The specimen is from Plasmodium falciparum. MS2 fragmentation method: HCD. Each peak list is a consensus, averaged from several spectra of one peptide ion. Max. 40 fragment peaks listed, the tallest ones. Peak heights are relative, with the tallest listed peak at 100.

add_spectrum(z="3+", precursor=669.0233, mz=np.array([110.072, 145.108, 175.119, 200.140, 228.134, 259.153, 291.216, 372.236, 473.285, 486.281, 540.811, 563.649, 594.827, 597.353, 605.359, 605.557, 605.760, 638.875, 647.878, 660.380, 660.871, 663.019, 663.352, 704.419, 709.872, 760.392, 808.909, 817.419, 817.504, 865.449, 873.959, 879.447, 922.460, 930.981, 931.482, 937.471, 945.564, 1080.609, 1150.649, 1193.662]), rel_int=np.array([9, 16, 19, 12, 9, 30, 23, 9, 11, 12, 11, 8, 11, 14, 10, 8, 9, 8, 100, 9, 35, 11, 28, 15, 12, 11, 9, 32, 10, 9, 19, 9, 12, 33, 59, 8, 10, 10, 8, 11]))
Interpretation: (+144.10)-NINTTENEQIK(+144.10)QER
Assignment confidence: 99%
Mods: an iTRAQ 4-plex tag on the N-terminus and an iTRAQ 4-plex tag on K11
Elemental formula: C77[13C]6H141N25[15N]2O30
Calculated monoisotopic mass: 2004.0480 Da
Share of listed intensity explained: 43%
Peak annotations: y1 175.119, y4 704.419, y5 817.504, y6 945.564, y6^2 473.285, y8^2 594.827, y10^2 709.872, y11^2 760.392, y13^2 873.959, b1 259.153, b2 372.236, b3 486.281, b6 817.419, y12-NH3^2 808.909, y13-NH3^2 865.449, parent-H2O^3 663.019, parent-NH3^3 663.352, internal IN-CO 200.140, internal IN 228.134, whole tag 145.108